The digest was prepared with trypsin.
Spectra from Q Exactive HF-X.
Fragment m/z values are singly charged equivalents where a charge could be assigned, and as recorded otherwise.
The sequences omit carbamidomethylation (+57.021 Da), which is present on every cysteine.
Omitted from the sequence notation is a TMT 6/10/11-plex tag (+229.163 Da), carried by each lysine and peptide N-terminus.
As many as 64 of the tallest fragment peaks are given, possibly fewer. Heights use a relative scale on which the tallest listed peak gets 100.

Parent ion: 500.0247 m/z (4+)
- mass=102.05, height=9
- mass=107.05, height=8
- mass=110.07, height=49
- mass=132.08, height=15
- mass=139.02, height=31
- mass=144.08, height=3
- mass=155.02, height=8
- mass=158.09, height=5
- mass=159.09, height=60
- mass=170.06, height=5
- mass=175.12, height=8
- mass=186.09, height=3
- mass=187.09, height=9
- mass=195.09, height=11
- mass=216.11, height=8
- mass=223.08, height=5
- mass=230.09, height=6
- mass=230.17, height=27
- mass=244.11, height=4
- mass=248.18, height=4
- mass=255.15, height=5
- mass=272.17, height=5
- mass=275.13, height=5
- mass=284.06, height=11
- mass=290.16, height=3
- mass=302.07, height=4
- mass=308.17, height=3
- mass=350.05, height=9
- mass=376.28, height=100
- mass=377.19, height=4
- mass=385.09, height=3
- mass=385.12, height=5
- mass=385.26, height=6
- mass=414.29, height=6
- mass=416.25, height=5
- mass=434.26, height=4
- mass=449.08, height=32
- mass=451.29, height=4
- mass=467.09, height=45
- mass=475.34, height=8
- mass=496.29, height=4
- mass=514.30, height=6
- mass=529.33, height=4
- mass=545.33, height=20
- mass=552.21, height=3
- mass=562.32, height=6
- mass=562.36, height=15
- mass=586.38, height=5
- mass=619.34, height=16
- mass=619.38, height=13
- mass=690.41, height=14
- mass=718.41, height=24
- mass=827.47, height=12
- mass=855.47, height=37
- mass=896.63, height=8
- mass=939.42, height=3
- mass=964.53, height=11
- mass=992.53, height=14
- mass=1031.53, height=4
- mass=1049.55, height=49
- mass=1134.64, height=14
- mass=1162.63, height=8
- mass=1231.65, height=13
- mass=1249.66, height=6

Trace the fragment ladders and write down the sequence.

The neutral mass calculated from the precursor m/z 500.0247 and charge 4+ is 1996.070 Da.

Series: y; read from: C-terminus; start: water plus a proton (19.018):
y1 376.28: +357.26 = K(+229.16)
y2 562.36: +186.08 = W
y3 619.38: +57.02 = G
From the last y ion to the intact peptide (MH+): 1377.70 = a gap that this step does not resolve

From the N-terminus, the b series, with one proton (1.007) as its origin:
b2 434.26: +433.25 = a gap that could be F + G, after taking off the terminal +229.16
b3 562.32: +128.06 = Q
b4 619.34: +57.02 = G
b5 718.41: +99.07 = V
b6 855.47: +137.06 = H
b7 992.53: +137.06 = H
b8 1049.55: +57.02 = G
b9 1162.63: +113.08 = L/I
b10 1249.66: +87.03 = S

Across the two ladders, b 1249.66 to the complement of y 619.38: 129.04 = E

Combined: [gap 433.25]QGVHHGLSEGWK. These steps give only the mass of each gap. L stands for leucine or isoleucine, which have the same mass.

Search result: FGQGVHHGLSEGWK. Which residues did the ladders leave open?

433.25 = [TMT6plex]-FG (calculated 433.253)
The whole peptide comes to 1996.068 Da, against 1996.070 measured.

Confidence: 0.99
Ions assigned: imm. E = 102.05, imm. H = 110.07, internal-GQ-CO = 158.09, imm. W = 159.09, internal-GQ = 186.09, internal-HG = 195.09, internal-GW-CO = 216.11, tag ion = 230.17, internal-GW = 244.11, internal-HH = 275.13, internal-HGL = 308.17, y1 = 376.28, b2-H2O = 416.25, b2 = 434.26, y2-NH3 = 545.33, b3 = 562.32, y2 = 562.36, b4 = 619.34, y3 = 619.38, a5 = 690.41, b5 = 718.41, a6 = 827.47, b6 = 855.47, a7 = 964.53, b7 = 992.53, b8-H2O = 1031.53, b8 = 1049.55, a9 = 1134.64, b9 = 1162.63, b10-H2O = 1231.65, b10 = 1249.66